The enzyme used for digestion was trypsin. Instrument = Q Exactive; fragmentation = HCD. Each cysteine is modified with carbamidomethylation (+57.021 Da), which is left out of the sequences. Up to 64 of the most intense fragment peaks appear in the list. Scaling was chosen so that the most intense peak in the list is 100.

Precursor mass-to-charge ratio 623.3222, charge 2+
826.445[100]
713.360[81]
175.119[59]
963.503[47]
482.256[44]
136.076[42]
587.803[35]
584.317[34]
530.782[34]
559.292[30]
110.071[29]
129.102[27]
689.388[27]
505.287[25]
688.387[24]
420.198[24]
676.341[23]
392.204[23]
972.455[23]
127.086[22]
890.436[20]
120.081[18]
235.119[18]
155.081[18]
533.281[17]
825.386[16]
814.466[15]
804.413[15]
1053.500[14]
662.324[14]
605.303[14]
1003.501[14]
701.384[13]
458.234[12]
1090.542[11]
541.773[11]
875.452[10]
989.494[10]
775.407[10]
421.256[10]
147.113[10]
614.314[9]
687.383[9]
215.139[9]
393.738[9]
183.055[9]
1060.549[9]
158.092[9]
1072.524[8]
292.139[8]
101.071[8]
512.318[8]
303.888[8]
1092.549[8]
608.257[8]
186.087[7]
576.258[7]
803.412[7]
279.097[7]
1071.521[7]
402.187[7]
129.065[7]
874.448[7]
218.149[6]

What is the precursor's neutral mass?
Subtract 1.00728 from the m/z and multiply the result by 2: 1244.630 Da.

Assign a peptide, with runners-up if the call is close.
AGGPHLEYFVR (99%)

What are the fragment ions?
101.071 [a2+], 110.071 [Imm-H], 120.081 [Imm-F], 127.086 [int(GP-CO)], 129.065 [b2+], 136.076 [Imm-Y], 155.081 [int(GP)], 158.092 [a3+], 175.119 [y1+], 186.087 [b3+], 235.119 [int(PH)], 292.139 [int(GPH)], 392.204 [a5+], 402.187 [b5-H2O+], 420.198 [b5+], 421.256 [y3+], 482.256 [y7++], 505.287 [a6+], 530.782 [y8++], 533.281 [b6+], 559.292 [y9++], 584.317 [y4+], 587.803 [y10++], 614.314 [prec-H2O++], 662.324 [b7+], 713.360 [y5+], 825.386 [b8+], 826.445 [y6+], 963.503 [y7+], 972.455 [b9+], 1060.549 [y8+], 1071.521 [b10+], 1072.524 [b10+ isotope]
Probable second peptide in the scan: KKLDESIYDVAFHSSK, charge 3, m/z 622.99; its peaks: 147.113 [y1+], 458.234 [y4+], 605.303 [y5+], 676.341 [y6+], 701.384 [b6+], 775.407 [y7+], 814.466 [b7+], 890.436 [y8+], 1053.500 [y9+], 1092.549 [b9+]